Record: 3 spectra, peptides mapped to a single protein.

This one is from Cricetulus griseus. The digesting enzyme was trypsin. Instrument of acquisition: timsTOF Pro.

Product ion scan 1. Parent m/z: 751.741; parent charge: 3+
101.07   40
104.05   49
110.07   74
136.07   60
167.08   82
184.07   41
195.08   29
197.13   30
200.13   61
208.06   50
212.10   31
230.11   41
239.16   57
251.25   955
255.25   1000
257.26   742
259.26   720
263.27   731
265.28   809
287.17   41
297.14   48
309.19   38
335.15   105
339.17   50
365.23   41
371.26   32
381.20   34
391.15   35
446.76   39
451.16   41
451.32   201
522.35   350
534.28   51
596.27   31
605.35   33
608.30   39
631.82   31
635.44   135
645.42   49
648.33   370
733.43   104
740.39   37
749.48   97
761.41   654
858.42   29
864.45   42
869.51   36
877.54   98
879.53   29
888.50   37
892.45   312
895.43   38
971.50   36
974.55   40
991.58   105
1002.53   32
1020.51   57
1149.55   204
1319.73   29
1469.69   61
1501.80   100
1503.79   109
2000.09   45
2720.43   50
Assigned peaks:
761.41,b5
648.33,b4
522.35,y2
892.45,b6
1149.55,b8
451.32,y1
635.44,y3
991.58,y6
877.54,y5
749.48,y4
1020.51,b7
534.28,b3
104.05,M immonium
864.45,a6
101.07,Q immonium
974.55,y6-NH3
Best candidate: [+304.2071]-GGDNLMQEINQNLAK[+304.2071]
Posterior probability: 99%

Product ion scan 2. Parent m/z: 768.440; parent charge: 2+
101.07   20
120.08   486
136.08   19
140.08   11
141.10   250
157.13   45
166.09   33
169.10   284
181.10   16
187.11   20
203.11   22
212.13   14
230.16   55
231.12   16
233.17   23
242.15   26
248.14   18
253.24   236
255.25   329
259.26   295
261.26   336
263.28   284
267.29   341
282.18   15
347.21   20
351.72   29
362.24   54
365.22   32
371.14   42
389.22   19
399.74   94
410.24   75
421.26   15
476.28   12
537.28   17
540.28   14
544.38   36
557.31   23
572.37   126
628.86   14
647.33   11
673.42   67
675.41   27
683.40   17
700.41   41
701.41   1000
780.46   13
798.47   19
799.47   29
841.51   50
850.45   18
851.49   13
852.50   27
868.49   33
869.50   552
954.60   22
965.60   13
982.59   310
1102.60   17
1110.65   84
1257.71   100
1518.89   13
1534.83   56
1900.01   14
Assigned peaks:
701.41,b4
869.50,b6
120.08,F immonium
982.59,b7
572.37,b3
1257.71,b9
1110.65,b8
410.24,internal PALQ
673.42,a4
362.24,b1
841.51,a6
544.38,a3
166.09,y1
954.60,a7
798.47,b5
389.22,internal LQF
683.40,b4-H2O
282.18,internal PAL
780.46,b5-H2O
851.49,b6-H2O
Best candidate: [+304.2071]-GPLEPALQFLF
Posterior probability: 99%

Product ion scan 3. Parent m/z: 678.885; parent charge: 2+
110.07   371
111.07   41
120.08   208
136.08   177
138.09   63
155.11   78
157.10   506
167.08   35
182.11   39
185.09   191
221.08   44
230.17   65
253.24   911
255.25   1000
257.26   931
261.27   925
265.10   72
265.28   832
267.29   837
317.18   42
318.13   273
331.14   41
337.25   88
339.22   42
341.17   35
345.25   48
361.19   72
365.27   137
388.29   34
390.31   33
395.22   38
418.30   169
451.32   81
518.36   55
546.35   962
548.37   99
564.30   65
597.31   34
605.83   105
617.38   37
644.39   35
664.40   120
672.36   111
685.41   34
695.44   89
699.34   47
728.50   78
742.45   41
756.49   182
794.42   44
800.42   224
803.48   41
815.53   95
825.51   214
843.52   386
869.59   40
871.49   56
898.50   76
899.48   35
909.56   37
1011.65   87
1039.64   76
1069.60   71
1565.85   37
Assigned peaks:
546.35,b2
843.52,b5
318.13,y3
825.51,b5-H2O
756.49,b4
418.30,b1
815.53,a5
1011.65,a7
728.50,a4
1039.64,b7
518.36,a2
221.08,y2
390.31,a1
Best candidate: [+304.2071]-LQPLSPVPSD
Posterior probability: 99%

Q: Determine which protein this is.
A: Monofunctional C1-tetrahydrofolate synthase, mitochondrial (Mthfd1l, G3GU10).

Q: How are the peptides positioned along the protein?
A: GGDNLMQEINQNLAK (103-117), GPLEPALQFLF (227-237), LQPLSPVPSD (350-359).

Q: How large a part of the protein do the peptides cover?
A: The peptides cover 36 of the 975 residues, i.e. 4%.